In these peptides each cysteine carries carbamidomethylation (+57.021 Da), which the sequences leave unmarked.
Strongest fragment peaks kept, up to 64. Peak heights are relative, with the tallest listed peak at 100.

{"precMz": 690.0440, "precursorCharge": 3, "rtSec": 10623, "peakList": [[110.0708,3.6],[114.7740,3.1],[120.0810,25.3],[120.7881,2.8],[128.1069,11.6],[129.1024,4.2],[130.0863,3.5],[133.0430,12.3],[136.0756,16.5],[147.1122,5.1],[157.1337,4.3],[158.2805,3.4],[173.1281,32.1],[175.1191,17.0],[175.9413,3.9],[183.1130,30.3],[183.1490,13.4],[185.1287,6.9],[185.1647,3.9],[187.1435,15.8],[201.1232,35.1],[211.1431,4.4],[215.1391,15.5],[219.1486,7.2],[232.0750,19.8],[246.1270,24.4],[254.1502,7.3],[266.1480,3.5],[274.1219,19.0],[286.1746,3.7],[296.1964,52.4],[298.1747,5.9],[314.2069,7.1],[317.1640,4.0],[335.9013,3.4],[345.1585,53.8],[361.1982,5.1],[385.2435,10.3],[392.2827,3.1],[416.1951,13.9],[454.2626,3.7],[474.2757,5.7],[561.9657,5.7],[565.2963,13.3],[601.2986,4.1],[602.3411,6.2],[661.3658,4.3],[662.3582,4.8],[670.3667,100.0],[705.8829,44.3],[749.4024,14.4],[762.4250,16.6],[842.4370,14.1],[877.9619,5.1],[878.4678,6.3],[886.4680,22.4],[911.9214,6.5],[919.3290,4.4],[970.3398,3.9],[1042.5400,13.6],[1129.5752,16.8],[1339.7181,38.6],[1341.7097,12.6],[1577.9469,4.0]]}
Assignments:
  175.12 y1+ +R
  361.20 y2+ +W
  474.28 y3+ +L
  602.34 y4+ +Q
  749.40 y5+ +F
  886.47 y6+ +H
  1042.54 y8+ +GV
  1129.58 y9+ +S
  565.30 y9++
  1339.72 y11+ +PL
  670.37 y11++
  705.88 y12++ +A
  762.43 y13++ +L
  842.44 y14++ +C
  877.96 y15++ +A
  201.12 b2+ +VT
  314.21 b3+ +L
  385.24 b4+ +A
  661.37 y11-H2O++
  183.11 b2-H2O+
  296.20 b3-H2O+
  173.13 a2+
  157.13 int. LA-CO
  183.15 int. PL-CO
  185.13 int. LA
  187.14 int. TL-CO
  211.14 int. PL
  215.14 int. TL
  232.08 int. AC
  246.13 int. CL-CO
  274.12 int. CL
  286.17 int. TLA
  298.17 int. PLS
  345.16 int. LAC
  416.20 int. ACLA
  454.26 int. PLSGV
  110.07 Imm-H
  120.08 Imm-F
  133.04 Imm-C(cam)
  878.47 y15++ iso1
Suggested sequence: VTLACLAPLSGVHFQLWR
Certainty: confident, 99%
Modified residues: only the fixed ones; Formula: C96H150N26O23S; Theoretical neutral mass: 2067.1088 Da; Mass error: +0.7 ppm; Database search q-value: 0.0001; Precursor neutral mass: 2067.110 Da

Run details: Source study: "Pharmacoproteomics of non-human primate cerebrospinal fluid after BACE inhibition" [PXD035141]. The material is from Macaca mulatta. Experimental condition: material: cerebrospinal fluid. Digest: trypsin. Measured on Q Exactive (HCD).